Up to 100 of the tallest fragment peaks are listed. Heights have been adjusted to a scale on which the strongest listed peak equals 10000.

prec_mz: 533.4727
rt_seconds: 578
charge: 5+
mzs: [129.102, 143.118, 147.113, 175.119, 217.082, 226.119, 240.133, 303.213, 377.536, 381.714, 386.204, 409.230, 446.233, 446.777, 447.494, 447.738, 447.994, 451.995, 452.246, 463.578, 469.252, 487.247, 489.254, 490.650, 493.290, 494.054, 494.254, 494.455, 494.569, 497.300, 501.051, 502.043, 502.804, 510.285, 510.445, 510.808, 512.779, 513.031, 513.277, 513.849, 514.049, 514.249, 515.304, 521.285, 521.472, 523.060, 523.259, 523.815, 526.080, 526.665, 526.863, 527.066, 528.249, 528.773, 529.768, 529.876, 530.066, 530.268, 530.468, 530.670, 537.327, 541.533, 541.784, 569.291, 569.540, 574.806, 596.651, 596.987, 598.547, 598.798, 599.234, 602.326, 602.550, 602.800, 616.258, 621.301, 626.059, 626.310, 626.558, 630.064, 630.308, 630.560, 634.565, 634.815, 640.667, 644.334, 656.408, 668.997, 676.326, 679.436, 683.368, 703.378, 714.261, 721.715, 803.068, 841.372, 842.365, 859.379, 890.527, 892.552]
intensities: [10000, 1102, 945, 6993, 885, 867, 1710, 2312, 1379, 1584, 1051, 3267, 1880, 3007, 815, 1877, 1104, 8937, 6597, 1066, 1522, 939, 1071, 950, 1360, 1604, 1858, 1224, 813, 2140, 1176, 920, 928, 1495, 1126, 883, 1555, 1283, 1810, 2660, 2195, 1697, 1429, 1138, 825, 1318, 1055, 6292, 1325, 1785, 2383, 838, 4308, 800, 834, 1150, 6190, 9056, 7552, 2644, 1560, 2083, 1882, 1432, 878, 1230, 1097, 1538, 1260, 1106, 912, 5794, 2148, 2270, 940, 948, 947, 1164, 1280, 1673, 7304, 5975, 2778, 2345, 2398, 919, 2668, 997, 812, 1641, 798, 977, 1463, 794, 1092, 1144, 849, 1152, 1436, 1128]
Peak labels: 175.12: y1 +R, 303.21: y2 +K, 381.71: y6²⁺, 446.23: y7²⁺ +E, 510.29: y8²⁺ +K, 574.81: y9²⁺ +E, 703.38: y11²⁺ +KE, 469.25: y11³⁺, 602.33: y14³⁺ +KRD, 640.67: y15³⁺ +D, 683.37: y16³⁺ +K, 721.72: y17³⁺ +D, 803.07: y19³⁺ +DE, 616.26: b5, 859.38: b7 +KD, 240.13: b2-NH3, 599.23: b5-NH3, 841.37: b7-H2O, 529.88: precursor-H2O⁵⁺, 530.07: precursor-NH3⁵⁺, 530.27: precursor-NH3⁵⁺ 13C, 530.47: precursor-NH3⁵⁺ 13C2, 530.67: precursor-NH3⁵⁺ 13C3
Sequences that fit: {"KQDEDKDKRDKEEKESSREKR": "near certain, 99%"}
Calculated mass: 2662.3270 Da; Share of listed intensity explained: 29%; Bond coverage: 12 of 20; From protein: Serine/arginine repetitive matrix protein 1 (SRRM1, Q8IYB3); Location: 146-166; Order not shown by the fragments: K1-Q2, D3-E4, K8-D10, K11-E12, S16-E19

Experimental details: organism=Homo sapiens. Sample details: clinical group: histologically normal; time: fetal; material: ovary; extract: basic reversed-phase peptide fractionation; method: basic reversed-phase fractionation, LTQ Orbitrap Elite; fraction: 21. Enzyme used for proteolysis: trypsin. Fragmentation | HCD.